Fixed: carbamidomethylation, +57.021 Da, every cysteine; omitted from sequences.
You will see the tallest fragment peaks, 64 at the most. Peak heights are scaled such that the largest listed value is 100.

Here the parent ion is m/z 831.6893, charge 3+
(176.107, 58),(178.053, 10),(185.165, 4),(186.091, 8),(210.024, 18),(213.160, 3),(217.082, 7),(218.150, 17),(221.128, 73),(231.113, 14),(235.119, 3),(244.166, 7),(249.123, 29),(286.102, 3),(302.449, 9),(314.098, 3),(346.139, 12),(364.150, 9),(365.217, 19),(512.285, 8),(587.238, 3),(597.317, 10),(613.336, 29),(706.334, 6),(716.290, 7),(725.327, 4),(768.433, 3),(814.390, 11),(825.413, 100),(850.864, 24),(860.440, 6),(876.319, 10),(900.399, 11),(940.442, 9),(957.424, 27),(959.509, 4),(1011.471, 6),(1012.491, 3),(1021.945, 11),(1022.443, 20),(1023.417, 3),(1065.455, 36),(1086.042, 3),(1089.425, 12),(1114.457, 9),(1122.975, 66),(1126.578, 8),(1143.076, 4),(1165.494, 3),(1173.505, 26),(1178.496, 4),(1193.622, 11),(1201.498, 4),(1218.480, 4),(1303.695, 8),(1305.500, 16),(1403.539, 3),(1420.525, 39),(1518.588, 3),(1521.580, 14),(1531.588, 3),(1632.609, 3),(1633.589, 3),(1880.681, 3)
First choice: FTDSENVCQ[Deamidated]ERDADPDTFFAK (98%)
Modified residues: deamidation on Q9; Chemical formula: C106H153N27O41S; Calculated monoisotopic mass: 2492.0438 Da; Bonds covered: 15 of 20; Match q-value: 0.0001; Source protein: Afamin (AFM, P43652); Protein's organism: Homo sapiens; Precursor neutral mass: 2492.046 Da
Peak labels: 217.082: internal-TD, 218.150: y2, 221.128: a2, 231.113: b2-H2O, 249.123: b2, 346.139: b3-H2O, 364.150: b3, 365.217: y3, 512.285: y4, 613.336: y5, 706.334: y12 2+, 825.413: y7, 850.864: y14 2+, 900.399: y15 2+, 940.442: y8, 957.424: y16 2+, 1011.471: y9, 1021.945: y17 2+, 1022.443: y17 2+ M+1, 1065.455: y18 2+, 1114.457: y19-NH3 2+, 1122.975: y19 2+, 1173.505: y20 2+

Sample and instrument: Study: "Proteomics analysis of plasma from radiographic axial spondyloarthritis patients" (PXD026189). Source species: Homo sapiens. The sample: material: depleted plasma; time: baseline; treatment: none (pre-treatment); clinical group: axial spondyloarthritis, responder. The protein sample was treated with trypsin for digestion. Note that the instrument was Q Exactive HF.